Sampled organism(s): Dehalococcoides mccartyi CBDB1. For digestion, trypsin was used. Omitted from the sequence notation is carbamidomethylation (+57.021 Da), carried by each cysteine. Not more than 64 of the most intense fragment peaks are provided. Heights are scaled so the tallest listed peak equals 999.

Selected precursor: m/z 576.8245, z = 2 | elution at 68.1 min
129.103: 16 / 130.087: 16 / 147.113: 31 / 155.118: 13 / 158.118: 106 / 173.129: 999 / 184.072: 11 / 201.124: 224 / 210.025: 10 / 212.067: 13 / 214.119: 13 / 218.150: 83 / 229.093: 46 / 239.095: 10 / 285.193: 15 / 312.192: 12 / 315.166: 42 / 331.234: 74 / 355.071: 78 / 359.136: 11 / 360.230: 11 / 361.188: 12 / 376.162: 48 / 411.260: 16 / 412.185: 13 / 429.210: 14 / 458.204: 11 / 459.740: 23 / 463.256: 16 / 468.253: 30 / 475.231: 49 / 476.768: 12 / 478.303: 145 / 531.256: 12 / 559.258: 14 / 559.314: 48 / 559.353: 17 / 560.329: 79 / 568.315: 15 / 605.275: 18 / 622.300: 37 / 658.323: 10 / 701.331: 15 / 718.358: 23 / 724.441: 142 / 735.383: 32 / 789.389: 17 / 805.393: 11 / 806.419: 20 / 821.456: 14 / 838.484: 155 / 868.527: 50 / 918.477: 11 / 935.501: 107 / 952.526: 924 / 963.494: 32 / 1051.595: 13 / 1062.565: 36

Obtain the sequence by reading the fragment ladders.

The precursor has m/z 576.8245 and charge 2+, which gives a neutral mass of 1151.634 Da.

Series: y; read from: C-terminus; start: water plus a proton (19.018):
y1 147.113: +128.095 = K
y2 218.150: +71.037 = A
y3 331.234: +113.084 = L/I
y4 478.303: +147.069 = F
y6 724.441: +246.138 = a gap that may be F + V (this step gives no order)
y7 838.484: +114.043 = N
y8 952.526: +114.042 = N
y9 1051.595: +99.069 = V
Step from the last y ion to MH+: 101.05 = T

Take a proton (1.007) as the start and read the b series from the N-terminus:
b2 201.124: +200.117 = a gap that may be L/I + S, or T + V (this step gives no order)
b3 315.166: +114.042 = N
b4 429.210: +114.044 = N
b ion 935.501: +506.291 = a gap (residues unknown)
Last b -> MH+ - H2O (whole peptide): 199.13 = a gap that may be A + K (this step gives no order)

Together the steps give TVNN<246.138>FLAK, with each open stretch written as its mass. L = Leu or Ile.

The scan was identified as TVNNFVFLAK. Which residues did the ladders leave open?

- FV: calculated 246.137, observed 246.138
The whole peptide comes to 1151.634 Da, against 1151.634 measured.

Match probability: 99%
Fragment assignments: 147.113 = y1; 218.150 = y2; 331.234 = y3; 478.303 = y4; 724.441 = y6; 838.484 = y7; 952.526 = y8; 476.768 = y8(2+); 1051.595 = y9; 201.124 = b2; 315.166 = b3; 429.210 = b4; 935.501 = b8; 129.103 = y1-H2O; 130.087 = y1-NH3; 821.456 = y7-NH3; 468.253 = y8-NH3(2+); 412.185 = b4-NH3; 559.258 = b5-NH3; 658.323 = b6-NH3; 805.393 = b7-NH3; 918.477 = b8-NH3; 173.129 = a2; 568.315 = precursor-NH3(2+); 214.119 = internal-VN; 229.093 = internal-NN; 360.230 = internal-VFL; 361.188 = internal-NFV; 376.162 = internal-NNF; 475.231 = internal-VNNF